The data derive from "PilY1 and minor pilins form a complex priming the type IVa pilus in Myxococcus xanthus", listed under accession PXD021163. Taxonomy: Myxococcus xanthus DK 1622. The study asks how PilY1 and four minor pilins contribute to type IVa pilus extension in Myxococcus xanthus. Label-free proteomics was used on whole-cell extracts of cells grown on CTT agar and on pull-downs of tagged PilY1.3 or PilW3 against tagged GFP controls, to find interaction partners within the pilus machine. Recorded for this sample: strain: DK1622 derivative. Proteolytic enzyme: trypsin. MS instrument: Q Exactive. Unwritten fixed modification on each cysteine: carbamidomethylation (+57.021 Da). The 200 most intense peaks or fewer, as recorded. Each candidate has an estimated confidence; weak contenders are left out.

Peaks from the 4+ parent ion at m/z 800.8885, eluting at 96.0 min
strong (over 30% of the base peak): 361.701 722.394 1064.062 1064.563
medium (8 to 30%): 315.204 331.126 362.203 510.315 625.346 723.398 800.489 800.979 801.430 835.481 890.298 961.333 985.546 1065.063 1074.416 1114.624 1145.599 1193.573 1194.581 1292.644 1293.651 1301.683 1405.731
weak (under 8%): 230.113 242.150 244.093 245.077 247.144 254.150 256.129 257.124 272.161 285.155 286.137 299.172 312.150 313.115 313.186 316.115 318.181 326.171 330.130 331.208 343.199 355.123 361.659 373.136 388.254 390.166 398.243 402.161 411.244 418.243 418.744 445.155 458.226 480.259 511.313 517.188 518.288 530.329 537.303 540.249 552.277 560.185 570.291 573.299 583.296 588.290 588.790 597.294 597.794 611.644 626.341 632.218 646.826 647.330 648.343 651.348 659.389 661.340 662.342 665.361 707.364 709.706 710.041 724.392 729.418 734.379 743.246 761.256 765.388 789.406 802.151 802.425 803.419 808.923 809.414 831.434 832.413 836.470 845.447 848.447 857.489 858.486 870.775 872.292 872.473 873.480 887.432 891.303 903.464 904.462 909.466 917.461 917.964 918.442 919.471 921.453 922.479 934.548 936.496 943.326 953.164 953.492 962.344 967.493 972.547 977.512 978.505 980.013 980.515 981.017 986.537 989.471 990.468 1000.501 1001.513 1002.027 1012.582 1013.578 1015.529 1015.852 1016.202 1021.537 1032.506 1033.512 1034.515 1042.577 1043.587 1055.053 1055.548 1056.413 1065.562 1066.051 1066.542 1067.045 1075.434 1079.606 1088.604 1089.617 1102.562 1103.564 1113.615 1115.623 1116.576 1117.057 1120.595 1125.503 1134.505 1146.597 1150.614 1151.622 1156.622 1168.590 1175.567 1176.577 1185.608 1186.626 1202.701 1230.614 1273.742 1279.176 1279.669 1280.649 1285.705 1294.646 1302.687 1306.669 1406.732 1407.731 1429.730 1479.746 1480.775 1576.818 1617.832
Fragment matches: 722.394 y_6, 361.701 y_6++, 1064.563 y_20++ 13C, 1064.062 y_20++, 723.398 y_6 13C, 1065.063 y_20++ 13C2, 961.333 b_10, 510.315 y_4, 835.481 y_7, 1074.416 b_11, 362.203 y_6++ 13C, 625.346 y_5, 890.298 b_9, 331.126 b_4, 1065.562 y_20++ 13C3, 962.344 b_10 13C, 1015.529 y_19++, 943.326 b_10-H2O, 411.244 y_3, 343.199 internal SGVV, 402.161 b_5, 418.243 y_7++, 517.188 b_6, 1150.614 y_10, 1279.669 y_11, 934.548 y_8, 980.515 y_18++ 13C, 1056.413 b_11-H2O, 761.256 b_8, 872.292 b_9-H2O, 1055.548 y_20-NH3++, 980.013 y_18++, 245.077 internal DE, 1120.595 y_21++, 326.171 internal LPD, 710.041 y_20+++ 13C, 445.155 internal DEEA, 313.115 b_4-H2O, 256.129 internal PAS, 709.706 y_20+++, 1055.053 y_20-H2O++, 743.246 b_8-H2O, 632.218 b_7, 808.923 y_14++, 981.017 y_18++ 13C2, 936.496 y_17++, 891.303 b_9 13C, 1151.622 y_10 13C, 244.093 internal GAD, 373.136 internal ADAD, 247.144 y_4-NH3++, 330.130 internal EEA, 418.744 y_7++ 13C
Ranking:
#1 SGADADDEEALPASGVVHSLESEVLPDVVHR - confident, 99%
Elemental formula: C135H214N38O52
Error: -0.6 ppm
Matched intensity: 45%
Cleavages seen: 20 of 30
From protein: Tetratricopeptide repeat/ClpX C4-type zinc finger protein (MXAN_4216, Q1D4N2)
Position in protein: 114-144
Likely also present: AAEGAGLYGQALQIAVDEAGQAQGAQAQAAAVAK (4+), giving 388.254 y_4, 530.329 y_6, 570.291 b_7, 985.546 y_11, 989.471 b_11, 1230.614 b_13